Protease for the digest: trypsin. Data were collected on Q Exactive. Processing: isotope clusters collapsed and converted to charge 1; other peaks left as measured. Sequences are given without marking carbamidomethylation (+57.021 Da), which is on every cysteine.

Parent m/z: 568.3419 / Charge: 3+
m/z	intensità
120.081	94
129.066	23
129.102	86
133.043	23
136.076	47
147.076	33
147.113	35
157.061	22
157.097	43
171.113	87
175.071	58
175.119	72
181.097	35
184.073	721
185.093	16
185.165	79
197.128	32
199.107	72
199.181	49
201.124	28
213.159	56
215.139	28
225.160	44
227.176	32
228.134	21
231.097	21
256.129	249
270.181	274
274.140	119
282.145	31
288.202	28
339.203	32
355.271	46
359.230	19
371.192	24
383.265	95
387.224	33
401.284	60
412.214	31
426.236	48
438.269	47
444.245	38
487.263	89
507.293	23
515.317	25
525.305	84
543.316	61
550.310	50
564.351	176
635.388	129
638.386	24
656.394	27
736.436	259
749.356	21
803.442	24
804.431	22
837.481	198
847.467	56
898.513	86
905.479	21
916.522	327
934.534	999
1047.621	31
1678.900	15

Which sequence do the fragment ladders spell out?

Precursor at m/z 568.3419 and 3+, hence neutral mass 1702.004 Da.

y series, C-terminal end first, starting from the mass of water plus a proton (19.018):
y1 175.119: +156.101 = R
y2 288.202: +113.083 = L/I
y3 401.284: +113.082 = L/I
y4 564.351: +163.067 = Y
y5 635.388: +71.037 = A
y6 736.436: +101.048 = T
y7 837.481: +101.045 = T
y8 934.534: +97.053 = P
y9 1047.621: +113.087 = L/I
The whole peptide (MH+) lies 655.39 above the last y ion, matching unidentified residues

For the b series, read from the N-terminus and start from a proton (1.007):
b2 175.071: +174.064 = tentatively S + S
b3 274.140: +99.069 = V
b4 387.224: +113.084 = L/I
b5 444.245: +57.021 = G
b6 543.316: +99.071 = V
b7 656.394: +113.078 = L/I

The steps fix <gap 174.064>VLGVLLPTTAYLLR, where a mass stands for residues that they leave open. L stands for leucine or isoleucine, which have the same mass.

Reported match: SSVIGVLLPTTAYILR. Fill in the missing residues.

SS accounts for the 174.064 gap (calc. 174.064).
Calculated mass 1702.003 Da; observed 1702.004 Da.

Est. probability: 0.99
Marked peaks:
- internal GV-CO, 129.102
- Y immonium, 136.076
- a2+, 147.076
- b2-H2O+, 157.061
- internal GV, 157.097
- internal IG, 171.113
- b2+, 175.071
- y1+, 175.119
- internal PT-H2O, 181.097
- internal VI-CO, 185.165
- internal PT, 199.107
- internal LL-CO, 199.181
- internal VI, 213.159
- internal LL, 227.176
- b3-H2O+, 256.129
- internal VIG, 270.181
- b3+, 274.140
- y2+, 288.202
- a4+, 359.230
- internal PTTA, 371.192
- internal IGVL, 383.265
- b4+, 387.224
- y3+, 401.284
- b5-H2O+, 426.236
- b5+, 444.245
- a6+, 515.317
- b6-H2O+, 525.305
- b6+, 543.316
- y4+, 564.351
- y5+, 635.388
- b7-H2O+, 638.386
- b7+, 656.394
- y6+, 736.436
- y7+, 837.481
- y8-H2O+, 916.522
- y8+, 934.534
- y9+, 1047.621